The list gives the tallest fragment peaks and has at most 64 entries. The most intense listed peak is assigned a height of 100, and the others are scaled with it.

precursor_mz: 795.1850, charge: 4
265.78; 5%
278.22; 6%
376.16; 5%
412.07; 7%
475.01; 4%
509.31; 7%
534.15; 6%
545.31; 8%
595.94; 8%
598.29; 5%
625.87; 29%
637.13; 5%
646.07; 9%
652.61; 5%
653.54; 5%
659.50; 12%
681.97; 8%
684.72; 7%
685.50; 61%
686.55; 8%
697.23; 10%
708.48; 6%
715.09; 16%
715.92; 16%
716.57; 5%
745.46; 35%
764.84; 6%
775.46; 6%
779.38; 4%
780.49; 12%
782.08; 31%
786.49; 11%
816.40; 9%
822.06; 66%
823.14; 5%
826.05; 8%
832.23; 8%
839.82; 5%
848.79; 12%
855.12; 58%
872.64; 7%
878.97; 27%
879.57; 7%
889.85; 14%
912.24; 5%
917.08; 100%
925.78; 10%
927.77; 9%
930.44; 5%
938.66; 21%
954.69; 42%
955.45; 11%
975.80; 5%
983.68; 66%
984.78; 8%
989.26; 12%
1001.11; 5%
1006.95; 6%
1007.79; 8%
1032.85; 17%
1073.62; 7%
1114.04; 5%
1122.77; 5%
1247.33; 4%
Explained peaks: y_1 (376.16), b_6 (545.31), b_7-H2O (598.29), y_15^3 (625.87), b_14^2 (652.61), y_16^3 (659.50), y_4 (685.50), y_4 isotope (686.55), y_17^3 or b_8-H2O (697.23), y_19^3 (745.46), y_5-H2O (780.49), b_9 (816.40), y_21^3 (822.06), b_17^2 (826.05), y_22^3 (855.12), y_14^2 (889.85), y_24^3 (917.08), b_20^2 or y_25^3 (954.69), y_26^3 (983.68), y_18^2 (1073.62), b_25^2 (1247.33)
Top candidate: TGASIDAVTESGLTPLHVASFMGHLPIVK[+229.1629] (confidence 99%)
Modified residues: a TMT 6/10/11-plex tag on K29
Molecular formula: C140[13C]4H234N35[15N]O42S
Monoisotopic mass: 3176.7107 Da
Precursor mass error: +0.1 ppm
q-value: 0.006
Neutral mass: 3176.711 Da
Order not shown by the fragments: T1-A3, S4-I5, G12-L13, L16-H17, V18-L25, P26-V28

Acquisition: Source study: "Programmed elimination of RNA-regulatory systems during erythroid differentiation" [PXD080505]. Species in the dataset: Homo sapiens and Mus musculus. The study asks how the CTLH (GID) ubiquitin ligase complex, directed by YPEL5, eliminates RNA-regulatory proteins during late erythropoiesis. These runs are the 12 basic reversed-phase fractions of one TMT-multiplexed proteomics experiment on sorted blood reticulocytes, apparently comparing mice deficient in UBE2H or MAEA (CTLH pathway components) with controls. Sorted reticulocytes lysed in urea, reduced/alkylated, chloroform-methanol precipitated, Trypsin/LysC digested, TMT labeled, pooled, basic pH reversed-phase fractionated (12 fractions), nanoLC on Accucore C18, Orbitrap Lumos/Ascend with FAIMS in SPS-MS3 mode. The sample: material: sorted blood reticulocytes; method: TMT multiplexed, SPS-MS3 with FAIMS; fraction: BPRP fraction 02. Cleavage enzyme: trypsin. The experiment used CID for fragmentation. Fragments were measured at unit resolution, so match them within 0.5 m/z.